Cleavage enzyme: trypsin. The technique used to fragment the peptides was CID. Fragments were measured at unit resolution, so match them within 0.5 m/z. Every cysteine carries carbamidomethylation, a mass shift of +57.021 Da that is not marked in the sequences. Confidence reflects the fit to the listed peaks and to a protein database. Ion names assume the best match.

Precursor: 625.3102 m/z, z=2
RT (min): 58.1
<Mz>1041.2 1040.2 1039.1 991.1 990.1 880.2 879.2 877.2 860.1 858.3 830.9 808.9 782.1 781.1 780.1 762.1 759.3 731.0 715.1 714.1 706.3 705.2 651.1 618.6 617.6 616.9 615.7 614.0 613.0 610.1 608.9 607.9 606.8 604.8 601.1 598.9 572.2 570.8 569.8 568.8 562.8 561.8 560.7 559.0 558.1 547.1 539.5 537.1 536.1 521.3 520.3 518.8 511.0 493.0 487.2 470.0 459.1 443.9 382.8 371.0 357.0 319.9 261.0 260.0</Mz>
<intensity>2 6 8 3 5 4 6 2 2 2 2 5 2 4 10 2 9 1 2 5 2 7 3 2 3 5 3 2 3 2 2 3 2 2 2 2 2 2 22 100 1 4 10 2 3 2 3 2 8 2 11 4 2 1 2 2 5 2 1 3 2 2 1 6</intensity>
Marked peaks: y2 (260.0), y8++ (520.3), y4 (536.1), y4 13C (537.1), y9++ (568.8), b5 (598.9), y5 (651.1), b6 (714.1), b6 13C (715.1), y6 (780.1), y6 13C (781.1), y7 (879.2), y7 13C (880.2), b8 (990.1), b8 13C (991.1), y8 (1039.1), y8 13C (1040.2)
Assignment: IPCVEDFELK (0.99)
Calculated monoisotopic mass: 1248.6060 Da | Precursor error: -0.1 ppm | Intensity explained: 55% | Bond coverage: 7 of 9 | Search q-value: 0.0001 | Precursor neutral mass: 1248.606 Da | Residues the ladder does not order: F7-E8, L9-K10